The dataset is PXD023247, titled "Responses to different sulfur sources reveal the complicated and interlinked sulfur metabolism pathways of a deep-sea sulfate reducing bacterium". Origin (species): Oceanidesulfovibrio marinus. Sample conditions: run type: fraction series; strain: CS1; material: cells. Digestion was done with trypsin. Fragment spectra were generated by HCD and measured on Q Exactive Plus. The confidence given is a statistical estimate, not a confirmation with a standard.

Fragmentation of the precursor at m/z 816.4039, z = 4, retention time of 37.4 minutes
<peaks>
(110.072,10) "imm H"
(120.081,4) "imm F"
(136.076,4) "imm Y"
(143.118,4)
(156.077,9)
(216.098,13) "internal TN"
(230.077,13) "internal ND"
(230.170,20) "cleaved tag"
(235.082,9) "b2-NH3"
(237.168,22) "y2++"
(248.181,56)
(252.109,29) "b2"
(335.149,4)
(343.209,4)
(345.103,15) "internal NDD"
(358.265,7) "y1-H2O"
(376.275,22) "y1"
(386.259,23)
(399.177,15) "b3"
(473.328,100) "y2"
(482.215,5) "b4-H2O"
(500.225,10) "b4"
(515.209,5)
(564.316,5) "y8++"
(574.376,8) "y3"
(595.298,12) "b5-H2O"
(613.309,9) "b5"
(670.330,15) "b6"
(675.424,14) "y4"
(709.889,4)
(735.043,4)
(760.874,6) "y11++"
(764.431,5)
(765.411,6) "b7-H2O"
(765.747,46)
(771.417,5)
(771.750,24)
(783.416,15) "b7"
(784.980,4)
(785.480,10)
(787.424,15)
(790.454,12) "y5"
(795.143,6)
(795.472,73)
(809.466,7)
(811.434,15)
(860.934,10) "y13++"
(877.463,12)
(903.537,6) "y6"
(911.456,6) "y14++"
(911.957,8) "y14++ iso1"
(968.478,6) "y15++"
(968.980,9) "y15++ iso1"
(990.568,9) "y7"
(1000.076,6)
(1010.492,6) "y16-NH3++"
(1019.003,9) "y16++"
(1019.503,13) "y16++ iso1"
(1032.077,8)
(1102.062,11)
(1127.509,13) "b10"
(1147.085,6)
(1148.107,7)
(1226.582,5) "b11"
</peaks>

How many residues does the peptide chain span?
27 amino acid residues.

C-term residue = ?
The residue is lysine (K).

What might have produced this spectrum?
NHFTIGINDDVTNTSLDYDHSLDTTPK(tmt) [very likely, 90%]

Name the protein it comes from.
Pyruvate:ferredoxin oxidoreductase (nifJ, A0ABX6NC80), residues 387 to 413.

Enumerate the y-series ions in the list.
y1, y2, y3, y4, y5, y6, y7, y8, y11, y13, y14, y15 and y16.